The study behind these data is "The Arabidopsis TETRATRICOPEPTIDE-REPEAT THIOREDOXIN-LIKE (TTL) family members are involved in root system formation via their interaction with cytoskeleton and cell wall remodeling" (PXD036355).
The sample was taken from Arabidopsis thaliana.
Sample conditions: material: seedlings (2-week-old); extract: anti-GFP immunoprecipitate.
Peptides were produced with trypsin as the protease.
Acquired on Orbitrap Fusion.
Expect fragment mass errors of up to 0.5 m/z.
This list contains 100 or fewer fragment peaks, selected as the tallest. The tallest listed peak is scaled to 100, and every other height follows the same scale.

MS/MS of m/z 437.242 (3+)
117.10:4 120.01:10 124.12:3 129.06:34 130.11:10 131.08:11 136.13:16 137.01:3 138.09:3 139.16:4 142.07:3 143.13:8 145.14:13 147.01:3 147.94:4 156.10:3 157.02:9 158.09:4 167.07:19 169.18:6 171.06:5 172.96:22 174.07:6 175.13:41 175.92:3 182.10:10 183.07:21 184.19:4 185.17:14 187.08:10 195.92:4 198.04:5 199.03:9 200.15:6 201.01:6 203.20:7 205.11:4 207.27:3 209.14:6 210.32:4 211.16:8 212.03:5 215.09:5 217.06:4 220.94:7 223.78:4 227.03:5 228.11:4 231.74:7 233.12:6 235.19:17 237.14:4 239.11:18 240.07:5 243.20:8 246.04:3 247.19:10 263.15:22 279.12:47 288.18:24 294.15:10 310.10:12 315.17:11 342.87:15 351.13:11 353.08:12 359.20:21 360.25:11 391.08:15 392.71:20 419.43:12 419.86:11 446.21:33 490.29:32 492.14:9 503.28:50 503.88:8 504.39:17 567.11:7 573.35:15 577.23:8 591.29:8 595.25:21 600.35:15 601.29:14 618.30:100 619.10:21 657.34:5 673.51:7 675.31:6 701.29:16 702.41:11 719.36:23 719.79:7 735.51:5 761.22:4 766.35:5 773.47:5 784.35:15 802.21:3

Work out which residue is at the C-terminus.
That is arginine (R).

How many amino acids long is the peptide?
Peptide length = 12 residues.

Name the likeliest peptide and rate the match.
{"KVYVTTDGSAIR": "high"}

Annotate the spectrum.
Y immonium (136.13) | y1 (175.13) | b2-17 (211.16) | y2 (288.18) | y6^2+ (310.10) | y3 (359.20) | y4 (446.21) | b4 (490.29) | y5 (503.28) | b5-18 (573.35) | y6 (618.30) | y6 M+1 (619.10) | y7 (719.36)

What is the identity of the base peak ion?
m/z 618.30 is y6: the last 6 residues (DGSAIR), charge 1+.

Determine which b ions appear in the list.
b4.